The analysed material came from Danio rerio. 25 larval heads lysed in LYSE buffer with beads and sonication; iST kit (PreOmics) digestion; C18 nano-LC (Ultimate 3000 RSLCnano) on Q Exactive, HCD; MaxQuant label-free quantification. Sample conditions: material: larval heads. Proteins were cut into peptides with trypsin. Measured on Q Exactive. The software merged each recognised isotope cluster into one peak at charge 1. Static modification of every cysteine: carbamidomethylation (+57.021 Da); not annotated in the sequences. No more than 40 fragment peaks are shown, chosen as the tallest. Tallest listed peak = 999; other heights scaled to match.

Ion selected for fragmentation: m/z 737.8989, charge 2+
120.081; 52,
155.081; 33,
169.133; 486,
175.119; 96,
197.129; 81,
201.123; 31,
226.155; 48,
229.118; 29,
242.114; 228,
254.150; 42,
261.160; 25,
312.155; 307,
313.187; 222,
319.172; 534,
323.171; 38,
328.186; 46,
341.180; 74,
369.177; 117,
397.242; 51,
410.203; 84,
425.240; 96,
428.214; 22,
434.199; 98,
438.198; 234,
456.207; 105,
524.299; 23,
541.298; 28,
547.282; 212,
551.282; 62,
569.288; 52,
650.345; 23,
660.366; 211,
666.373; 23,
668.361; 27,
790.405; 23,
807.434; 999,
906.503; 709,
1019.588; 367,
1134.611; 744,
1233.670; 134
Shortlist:
1. SGPVDLVFIIDGSR, probability 0.99
Monoisotopic mass: 1473.7827 Da
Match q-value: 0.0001
From protein: Matrilin-4 isoform X1 (matn4, A0AC58JRA4)
Residues: 31-44
Species: Danio rerio
Precursor neutral mass: 1473.783 Da
Order taken from the database: S1-P3, G12-S13
Assigned peaks: 807.434 y7; 1134.611 y10; 906.503 y8; 319.172 y3; 169.133 int(PV-CO); 1019.588 y9; 312.155 int(PVD); 438.198 b5-H2O; 242.114 b3; 313.187 a4; 547.282 y5; 660.366 y6; 1233.670 y11; 369.177 int(GPVD); 456.207 b5; 434.199 y4; 175.119 y1; 425.240 int(PVDL); 197.129 int(PV); 341.180 b4; 551.282 b6-H2O; 120.081 F immonium; 569.288 b6; 328.186 int(VDL); 254.150 int(GPV); 323.171 b4-H2O; 155.081 int(GP); 201.123 int(DL-CO); 229.118 int(DL); 541.298 a6; 668.361 b7; 261.160 int(FI); 790.405 y7-NH3; 650.345 b7-H2O; 428.214 a5